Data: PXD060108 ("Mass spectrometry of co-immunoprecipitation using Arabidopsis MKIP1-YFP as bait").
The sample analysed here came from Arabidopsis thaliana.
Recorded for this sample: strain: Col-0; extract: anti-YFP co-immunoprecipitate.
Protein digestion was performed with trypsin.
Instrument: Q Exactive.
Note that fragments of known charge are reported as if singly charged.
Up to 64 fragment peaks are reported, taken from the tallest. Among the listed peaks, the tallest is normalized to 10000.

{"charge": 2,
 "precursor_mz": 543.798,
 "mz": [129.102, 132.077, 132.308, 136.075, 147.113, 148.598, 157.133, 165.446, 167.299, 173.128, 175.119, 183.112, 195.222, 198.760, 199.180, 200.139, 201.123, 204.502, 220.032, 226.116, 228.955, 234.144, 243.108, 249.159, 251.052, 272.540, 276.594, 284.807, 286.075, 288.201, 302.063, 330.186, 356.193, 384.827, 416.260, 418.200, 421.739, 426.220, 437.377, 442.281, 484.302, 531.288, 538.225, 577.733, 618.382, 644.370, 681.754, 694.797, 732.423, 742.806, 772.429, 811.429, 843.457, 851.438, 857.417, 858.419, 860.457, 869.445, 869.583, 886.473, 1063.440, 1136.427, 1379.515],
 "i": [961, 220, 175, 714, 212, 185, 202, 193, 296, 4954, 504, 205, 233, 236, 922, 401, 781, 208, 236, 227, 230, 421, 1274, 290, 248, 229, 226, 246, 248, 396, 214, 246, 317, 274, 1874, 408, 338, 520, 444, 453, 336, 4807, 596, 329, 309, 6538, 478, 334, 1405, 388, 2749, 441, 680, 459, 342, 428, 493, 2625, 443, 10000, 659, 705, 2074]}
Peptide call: SLNQLDQLR
Chance of being right: 0.99
Alternative assignments: nothing close
Share of listed intensity explained: 63% | Bond coverage: 7 of 8 | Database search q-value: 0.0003
Peaks accounted for: a2 at 173.13; y1 at 175.12; b2-H2O at 183.11; b2 at 201.12; int. NQ at 243.11; y2 at 288.20; int. LNQ at 356.19; y3 at 416.26; y4 at 531.29; y5 at 644.37; y6 at 772.43; y7-NH3 at 869.45; y7 at 886.47